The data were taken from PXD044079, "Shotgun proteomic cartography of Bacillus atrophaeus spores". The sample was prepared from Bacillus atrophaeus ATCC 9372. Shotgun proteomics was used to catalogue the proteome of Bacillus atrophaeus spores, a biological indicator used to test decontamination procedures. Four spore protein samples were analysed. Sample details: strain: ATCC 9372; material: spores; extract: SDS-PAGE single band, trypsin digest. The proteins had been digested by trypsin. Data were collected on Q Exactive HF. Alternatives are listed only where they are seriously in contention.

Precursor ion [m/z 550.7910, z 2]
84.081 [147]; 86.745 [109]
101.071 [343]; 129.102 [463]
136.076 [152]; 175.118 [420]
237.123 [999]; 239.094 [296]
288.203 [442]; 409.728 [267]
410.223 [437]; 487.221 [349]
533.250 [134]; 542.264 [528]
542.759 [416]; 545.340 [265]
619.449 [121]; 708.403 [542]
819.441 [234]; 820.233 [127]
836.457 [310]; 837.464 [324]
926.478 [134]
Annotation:
84.081: imm(K-NH3)
101.071: imm(Q)
136.076: imm(Y)
175.118: y1
237.123: a2
288.203: y2
409.728: y6-H2O 2+
410.223: y6-NH3 2+
545.340: y4
708.403: y5
819.441: y6-NH3
836.457: y6
837.464: y6 isotope
Likeliest peptide: TYQYKEIR - 99%
Calculated mass: 1099.5662 Da
Explained intensity: 65%
Bonds covered: 5 of 7
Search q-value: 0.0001
Protein's organism: Bacillus atrophaeus
Measured neutral mass: 1099.567 Da
Order not shown by the fragments: T1-Y2, K5-E6